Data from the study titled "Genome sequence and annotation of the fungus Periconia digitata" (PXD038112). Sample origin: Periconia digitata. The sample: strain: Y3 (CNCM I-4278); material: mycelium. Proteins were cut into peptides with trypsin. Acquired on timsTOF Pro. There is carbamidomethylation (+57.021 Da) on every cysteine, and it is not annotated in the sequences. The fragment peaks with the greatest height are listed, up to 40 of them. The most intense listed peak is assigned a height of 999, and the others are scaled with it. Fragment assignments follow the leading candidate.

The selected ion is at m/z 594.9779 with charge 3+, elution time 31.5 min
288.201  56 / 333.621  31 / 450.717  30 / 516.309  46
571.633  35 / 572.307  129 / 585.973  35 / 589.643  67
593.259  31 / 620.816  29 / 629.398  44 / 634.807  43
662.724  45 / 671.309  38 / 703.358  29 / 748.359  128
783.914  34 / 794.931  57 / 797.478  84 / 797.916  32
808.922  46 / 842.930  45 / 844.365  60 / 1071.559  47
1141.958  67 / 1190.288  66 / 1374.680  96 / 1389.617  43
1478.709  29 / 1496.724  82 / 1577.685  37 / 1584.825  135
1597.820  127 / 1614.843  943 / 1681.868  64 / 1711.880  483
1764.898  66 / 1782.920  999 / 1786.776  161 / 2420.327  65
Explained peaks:
288.201 y2
516.309 y4
629.398 y5
797.478 y7
1614.843 y14
1711.880 y15
748.359 b14^2+
1597.820 y14-NH3
1478.709 b14-NH3
1782.920 precursor
Proposed peptide: APPIEKPLSPALIDLR, carrying an iron(III) ion in place of three protons (+52.911 Da) at an undetermined site
Confidence: outside chance
Other possibilities: none